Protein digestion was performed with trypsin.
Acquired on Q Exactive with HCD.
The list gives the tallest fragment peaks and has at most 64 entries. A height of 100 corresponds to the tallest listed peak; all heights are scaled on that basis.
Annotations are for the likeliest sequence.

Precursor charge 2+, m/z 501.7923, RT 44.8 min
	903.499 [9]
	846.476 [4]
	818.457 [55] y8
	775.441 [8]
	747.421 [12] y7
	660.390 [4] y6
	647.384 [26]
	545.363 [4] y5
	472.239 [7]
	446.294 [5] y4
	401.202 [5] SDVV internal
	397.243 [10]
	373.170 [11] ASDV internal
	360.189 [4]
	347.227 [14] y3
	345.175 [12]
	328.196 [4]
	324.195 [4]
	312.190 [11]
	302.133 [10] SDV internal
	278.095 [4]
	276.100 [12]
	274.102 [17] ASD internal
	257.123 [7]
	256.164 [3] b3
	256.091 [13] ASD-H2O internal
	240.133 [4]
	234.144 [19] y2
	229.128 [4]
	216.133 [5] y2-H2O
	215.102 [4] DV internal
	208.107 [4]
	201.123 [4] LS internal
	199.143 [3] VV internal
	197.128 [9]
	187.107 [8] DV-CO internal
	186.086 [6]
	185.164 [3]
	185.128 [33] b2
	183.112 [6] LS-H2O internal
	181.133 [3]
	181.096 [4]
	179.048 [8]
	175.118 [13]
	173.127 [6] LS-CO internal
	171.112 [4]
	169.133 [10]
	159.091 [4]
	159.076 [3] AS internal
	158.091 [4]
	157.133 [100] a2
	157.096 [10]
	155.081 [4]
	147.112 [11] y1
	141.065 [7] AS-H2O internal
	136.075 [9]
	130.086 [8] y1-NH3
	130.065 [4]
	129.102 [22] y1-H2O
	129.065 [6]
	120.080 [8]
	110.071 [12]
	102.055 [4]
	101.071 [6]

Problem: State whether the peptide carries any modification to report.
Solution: Nope.

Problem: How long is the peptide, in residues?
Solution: 10 amino acid residues.

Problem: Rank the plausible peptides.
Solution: AIASDVVLSK
Match probability: 90%

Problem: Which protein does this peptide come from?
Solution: V-type proton ATPase 21 kDa proteolipid subunit c'' (bma-vha-4, A0A0H5S4F3), residues 121 to 130.

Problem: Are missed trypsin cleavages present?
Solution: Count: 0.

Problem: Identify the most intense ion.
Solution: m/z 157.133, ion a2, the first 2 residues (AI), charge 1+, minus CO.

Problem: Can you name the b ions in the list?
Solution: b2 and b3.